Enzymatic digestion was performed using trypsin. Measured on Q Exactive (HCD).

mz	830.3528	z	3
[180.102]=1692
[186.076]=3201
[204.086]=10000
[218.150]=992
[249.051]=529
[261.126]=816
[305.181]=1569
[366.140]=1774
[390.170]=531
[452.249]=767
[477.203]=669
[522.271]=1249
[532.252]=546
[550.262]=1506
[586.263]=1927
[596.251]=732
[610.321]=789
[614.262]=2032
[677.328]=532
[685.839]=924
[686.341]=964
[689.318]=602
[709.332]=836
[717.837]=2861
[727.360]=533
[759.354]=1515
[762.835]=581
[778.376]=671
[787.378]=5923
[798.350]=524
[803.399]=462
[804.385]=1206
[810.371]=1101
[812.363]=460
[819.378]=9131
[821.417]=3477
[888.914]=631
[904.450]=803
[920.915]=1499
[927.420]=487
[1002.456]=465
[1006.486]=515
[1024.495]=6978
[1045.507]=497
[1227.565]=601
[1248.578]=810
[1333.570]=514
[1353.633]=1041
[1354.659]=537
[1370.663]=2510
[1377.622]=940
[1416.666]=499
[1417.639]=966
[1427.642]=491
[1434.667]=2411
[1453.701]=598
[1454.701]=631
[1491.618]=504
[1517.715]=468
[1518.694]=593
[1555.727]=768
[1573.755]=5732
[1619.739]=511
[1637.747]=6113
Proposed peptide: IM[+15.9949]ESHPN[+1054.3700]GTFSAK (0.90)
Modifications: oxidation on M2 and an N-glycan of composition HexNAc2Hex4 on N7; Chemical formula: C101H161N19O51S; Monoisotopic mass: 2488.0310 Da; Error: +2.3 ppm; Cleavages seen: 8 of 12; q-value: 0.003; Observed mass: 2488.037 Da; Order taken from the database: I1-M2, P6-N7, G8-T9, A12-K13
Fragment assignments:
[180.102]=1692 ?
[186.076]=3201 ox HexNAc-H2O
[204.086]=10000 ox HexNAc
[218.150]=992 y2
[249.051]=529 ?
[261.126]=816 b2
[305.181]=1569 y3
[366.140]=1774 ox HexHexNAc
[390.170]=531 b3
[452.249]=767 y4
[477.203]=669 b4
[522.271]=1249 ?
[532.252]=546 ?
[550.262]=1506 b5-CH4SO
[586.263]=1927 a5
[596.251]=732 b5-H2O
[610.321]=789 y6
[614.262]=2032 b5
[677.328]=532 ?
[685.839]=924 ?
[686.341]=964 ?
[689.318]=602 ?
[709.332]=836 ?
[717.837]=2861 Y0^2
[727.360]=533 ?
[759.354]=1515 ?
[762.835]=581 ?
[778.376]=671 ?
[787.378]=5923 ?
[798.350]=524 ?
[803.399]=462 y8-H2O
[804.385]=1206 y8-NH3
[810.371]=1101 ?
[812.363]=460 ?
[819.378]=9131 Y1^2
[821.417]=3477 y8
[888.914]=631 ?
[904.450]=803 ?
[920.915]=1499 Y2^2
[927.420]=487 ?
[1002.456]=465 ?
[1006.486]=515 ?
[1024.495]=6978 ?
[1045.507]=497 y10
[1227.565]=601 ?
[1248.578]=810 ?
[1333.570]=514 ?
[1353.633]=1041 ?
[1354.659]=537 ?
[1370.663]=2510 ?
[1377.622]=940 ?
[1416.666]=499 ?
[1417.639]=966 ?
[1427.642]=491 ?
[1434.667]=2411 Y0
[1453.701]=598 ?
[1454.701]=631 ?
[1491.618]=504 ?
[1517.715]=468 ?
[1518.694]=593 ?
[1555.727]=768 ?
[1573.755]=5732 ?
[1619.739]=511 ?
[1637.747]=6113 Y1